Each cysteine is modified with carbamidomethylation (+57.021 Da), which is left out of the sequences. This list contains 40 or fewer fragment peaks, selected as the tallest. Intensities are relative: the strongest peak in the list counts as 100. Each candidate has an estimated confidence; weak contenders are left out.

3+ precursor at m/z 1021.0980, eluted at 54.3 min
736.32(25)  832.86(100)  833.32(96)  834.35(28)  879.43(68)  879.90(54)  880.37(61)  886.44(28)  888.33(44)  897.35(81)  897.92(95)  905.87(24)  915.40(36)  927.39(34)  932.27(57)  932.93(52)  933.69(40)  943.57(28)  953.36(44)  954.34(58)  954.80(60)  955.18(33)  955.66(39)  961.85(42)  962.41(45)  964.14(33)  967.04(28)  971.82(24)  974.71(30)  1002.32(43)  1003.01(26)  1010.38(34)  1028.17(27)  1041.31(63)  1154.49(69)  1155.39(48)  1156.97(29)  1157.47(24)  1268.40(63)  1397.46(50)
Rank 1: TSESSEEFLEEEPEQGVIDFEDESGDK (prob. 90%)
Modifications: none; Calculated mass: 3060.2731 Da; Matched intensity: 34%; Cleavages seen: 7 of 26; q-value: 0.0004; Source protein: Soluble lamin-associated protein of 75 kDa (Fam169a, Q5XG69); Location: 373-399; Protein's organism: Mus musculus; Residues whose order the peaks leave open: T1-E7, F8-L9, P13-V17, D19-K27
Annotation:
y9: 1041.31
y10: 1154.49
y15²⁺: 832.86
y17²⁺: 962.41
y20²⁺: 1156.97
b9: 1010.38
b11: 1268.40
b12: 1397.46
b17²⁺: 954.80
y16²⁺ or b8: 897.35
y10 13C: 1155.39

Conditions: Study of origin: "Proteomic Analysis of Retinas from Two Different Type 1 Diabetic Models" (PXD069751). Sample species: Mus musculus. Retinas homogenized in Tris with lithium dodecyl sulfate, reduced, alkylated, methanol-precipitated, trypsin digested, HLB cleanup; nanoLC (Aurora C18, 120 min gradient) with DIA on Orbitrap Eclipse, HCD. Conditions of this sample: material: retina. Proteolytic enzyme: trypsin. Mass spectrometer Orbitrap Eclipse, fragmentation CID. The fragment scans are low resolution (about ±0.5 m/z).